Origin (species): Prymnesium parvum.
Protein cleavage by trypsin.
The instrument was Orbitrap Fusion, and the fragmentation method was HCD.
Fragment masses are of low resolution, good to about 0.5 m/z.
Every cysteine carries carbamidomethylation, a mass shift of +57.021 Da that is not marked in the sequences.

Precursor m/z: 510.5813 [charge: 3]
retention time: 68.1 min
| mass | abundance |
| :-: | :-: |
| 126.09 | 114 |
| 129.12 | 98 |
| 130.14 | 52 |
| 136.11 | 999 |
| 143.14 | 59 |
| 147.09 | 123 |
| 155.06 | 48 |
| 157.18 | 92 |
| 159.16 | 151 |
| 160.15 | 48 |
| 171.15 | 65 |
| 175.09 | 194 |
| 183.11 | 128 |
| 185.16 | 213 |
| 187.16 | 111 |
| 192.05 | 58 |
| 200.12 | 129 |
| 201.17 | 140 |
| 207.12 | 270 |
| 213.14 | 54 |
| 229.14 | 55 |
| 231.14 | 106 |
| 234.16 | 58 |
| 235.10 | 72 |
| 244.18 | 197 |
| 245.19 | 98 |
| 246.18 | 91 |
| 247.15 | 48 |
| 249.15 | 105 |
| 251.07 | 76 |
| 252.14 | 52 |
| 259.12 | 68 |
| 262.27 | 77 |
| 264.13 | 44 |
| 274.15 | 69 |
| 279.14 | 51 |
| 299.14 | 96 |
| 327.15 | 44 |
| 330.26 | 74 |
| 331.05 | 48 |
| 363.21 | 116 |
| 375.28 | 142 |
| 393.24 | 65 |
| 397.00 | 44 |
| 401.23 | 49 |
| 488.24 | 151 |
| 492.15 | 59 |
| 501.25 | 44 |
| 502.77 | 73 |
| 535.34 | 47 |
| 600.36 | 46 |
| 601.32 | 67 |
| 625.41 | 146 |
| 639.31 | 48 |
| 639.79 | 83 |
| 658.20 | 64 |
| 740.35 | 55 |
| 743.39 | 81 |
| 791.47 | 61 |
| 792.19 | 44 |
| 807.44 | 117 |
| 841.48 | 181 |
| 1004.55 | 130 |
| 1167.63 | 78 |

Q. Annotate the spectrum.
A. imm Y = 136.11, y(1)-H2O = 157.18, y(1) = 175.09, a(2) = 207.12, b(2) = 235.10, y(2)-H2O = 244.18, y(2) = 262.27, b(3) = 363.21, y(3) = 375.28, y(4) = 488.24, y(8)²⁺ = 502.77, y(5) = 625.41, y(10)-H2O²⁺ = 639.31, y(6) = 740.35, y(7) = 841.48, y(8) = 1004.55, y(9) = 1167.63

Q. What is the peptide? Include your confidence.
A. YAQYYTDHLLSR
Estimated probability: 99%

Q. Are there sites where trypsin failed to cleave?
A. It has none.

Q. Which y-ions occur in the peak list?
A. y1, y2, y3, y4, y5, y6, y7, y8 and y9.